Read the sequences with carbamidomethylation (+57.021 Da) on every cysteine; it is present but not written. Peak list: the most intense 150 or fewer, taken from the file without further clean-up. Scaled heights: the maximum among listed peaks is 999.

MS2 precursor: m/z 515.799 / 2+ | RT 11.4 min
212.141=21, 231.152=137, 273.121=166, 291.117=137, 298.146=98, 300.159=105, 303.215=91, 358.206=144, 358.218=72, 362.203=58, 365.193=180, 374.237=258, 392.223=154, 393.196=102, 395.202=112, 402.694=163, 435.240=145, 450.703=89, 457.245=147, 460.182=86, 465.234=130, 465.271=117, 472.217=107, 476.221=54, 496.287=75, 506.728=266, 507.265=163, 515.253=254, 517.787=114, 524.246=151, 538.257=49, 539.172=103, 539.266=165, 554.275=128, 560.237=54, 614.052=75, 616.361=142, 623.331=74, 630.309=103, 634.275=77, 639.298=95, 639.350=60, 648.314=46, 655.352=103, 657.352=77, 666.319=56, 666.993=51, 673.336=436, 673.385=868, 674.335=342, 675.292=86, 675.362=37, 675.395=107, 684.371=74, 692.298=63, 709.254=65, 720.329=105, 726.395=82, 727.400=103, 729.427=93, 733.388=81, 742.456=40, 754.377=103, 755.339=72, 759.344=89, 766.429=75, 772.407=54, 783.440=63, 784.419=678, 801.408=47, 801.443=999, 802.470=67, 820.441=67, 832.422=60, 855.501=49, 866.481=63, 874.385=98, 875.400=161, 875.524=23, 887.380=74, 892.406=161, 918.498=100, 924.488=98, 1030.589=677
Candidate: TKQGELNIK 0.99
Intensity explained: 35%
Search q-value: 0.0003
Neutral mass: 1029.583 Da
Order taken from the database: E5-L6, N7-K9
Assigned peaks:
| m/z | ion |
|---|---|
| 212.141 | b2-H2O+ |
| 358.206 | b3+ |
| 374.237 | y3+ |
| 392.223 | y7-H2O++ |
| 465.271 | y8++ |
| 616.361 | y5+ |
| 657.352 | b6+ |
| 673.385 | y6+ |
| 784.419 | y7-NH3+ |
| 801.443 | y7+ |
| 1030.589 | prec+ |

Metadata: Material from Flavobacterium johnsoniae was analysed. The sample: medium: CYE medium. Proteins were subjected to digestion with trypsin. The mass spectrometer used for acquisition was timsTOF Pro.